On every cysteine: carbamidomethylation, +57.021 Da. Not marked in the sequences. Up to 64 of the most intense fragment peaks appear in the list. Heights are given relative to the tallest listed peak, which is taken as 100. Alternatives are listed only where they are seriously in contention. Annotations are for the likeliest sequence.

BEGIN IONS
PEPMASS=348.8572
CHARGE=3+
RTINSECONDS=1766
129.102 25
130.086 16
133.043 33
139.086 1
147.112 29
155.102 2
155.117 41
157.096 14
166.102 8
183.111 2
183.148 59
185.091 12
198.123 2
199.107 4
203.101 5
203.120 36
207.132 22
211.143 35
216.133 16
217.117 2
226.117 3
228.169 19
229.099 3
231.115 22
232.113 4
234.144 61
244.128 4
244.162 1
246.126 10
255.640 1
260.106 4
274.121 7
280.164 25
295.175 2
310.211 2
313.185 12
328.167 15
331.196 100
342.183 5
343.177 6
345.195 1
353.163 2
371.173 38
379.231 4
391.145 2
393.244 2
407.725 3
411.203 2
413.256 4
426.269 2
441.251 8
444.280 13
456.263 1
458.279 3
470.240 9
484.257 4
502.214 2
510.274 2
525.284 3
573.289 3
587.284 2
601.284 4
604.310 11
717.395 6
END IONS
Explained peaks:
147.112 y(1) +K
234.144 y(2) +S
331.196 y(3) +P
166.102 y(3)²⁺
444.280 y(4) +L
604.310 y(5) +C
717.395 y(6) +I
407.725 y(7)²⁺ +P
231.115 b(2) +VM
328.167 b(3) +P
441.251 b(4) +I
601.284 b(5) +C
129.102 y(1)-H2O
130.086 y(1)-NH3
216.133 y(2)-H2O
217.117 y(2)-NH3
313.185 y(3)-H2O
157.096 y(3)-H2O²⁺
426.269 y(4)-H2O
587.284 y(5)-NH3
203.120 a(2)
413.256 a(4)
573.289 a(5)
343.177 precursor-NH3³⁺
183.148 internal PI-CO
185.091 internal PS
211.143 internal PI
229.099 internal MP
246.126 internal IC-CO
274.121 internal IC
342.183 internal MPI
371.173 internal PIC
484.257 internal PICL
502.214 internal MPIC
133.043 Imm-C(cam)
Best candidate: VMPICLPSK
How sure: 0.99
Modified residues: only the fixed ones; Calculated mass: 1043.5508 Da; Error: -0.9 ppm; Share of listed intensity explained: 78%; Bond coverage: 7 of 8

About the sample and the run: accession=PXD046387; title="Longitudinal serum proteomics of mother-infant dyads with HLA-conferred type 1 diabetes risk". Species sampled: Homo sapiens. Peptides were generated by digestion with trypsin. Instrument used: Q Exactive HF. Fragmentation used: HCD.